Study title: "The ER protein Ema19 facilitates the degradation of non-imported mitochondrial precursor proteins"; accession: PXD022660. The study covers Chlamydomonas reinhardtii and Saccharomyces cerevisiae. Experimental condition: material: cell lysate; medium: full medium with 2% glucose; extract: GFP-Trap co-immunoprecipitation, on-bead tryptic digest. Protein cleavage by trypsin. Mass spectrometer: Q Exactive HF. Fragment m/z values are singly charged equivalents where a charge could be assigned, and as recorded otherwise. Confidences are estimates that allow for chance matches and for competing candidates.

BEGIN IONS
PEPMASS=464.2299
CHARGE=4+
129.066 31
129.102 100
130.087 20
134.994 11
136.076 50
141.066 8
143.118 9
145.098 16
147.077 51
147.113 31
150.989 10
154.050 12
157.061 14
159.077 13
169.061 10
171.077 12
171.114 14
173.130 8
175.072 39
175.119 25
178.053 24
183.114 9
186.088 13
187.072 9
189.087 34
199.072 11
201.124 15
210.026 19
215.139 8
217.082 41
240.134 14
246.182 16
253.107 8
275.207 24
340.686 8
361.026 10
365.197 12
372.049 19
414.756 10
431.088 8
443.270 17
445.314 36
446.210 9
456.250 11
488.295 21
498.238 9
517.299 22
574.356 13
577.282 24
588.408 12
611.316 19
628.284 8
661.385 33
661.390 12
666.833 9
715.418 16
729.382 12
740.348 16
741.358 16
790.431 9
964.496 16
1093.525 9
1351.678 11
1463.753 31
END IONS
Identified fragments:
147.113	y1
275.207	y2
445.314	y4
574.356	y5
661.390	y6
790.431	y7
964.496	y9
1093.525	y10
611.316	y11^2
1463.753	y13
175.072	b2
129.102	y1-H2O
130.087	y1-NH3
666.833	y12-H2O^2
157.061	b2-H2O
147.077	a2
Sequences that fit:
1. SSSELEKESSESEAVKK [0.99]
Elemental formula: C75H128N20O34
Source protein: Proteasome-interacting protein CIC1 (CIC1, P38779)
Position in protein: 357-373
Species: Saccharomyces cerevisiae
Precursor neutral mass: 1852.890 Da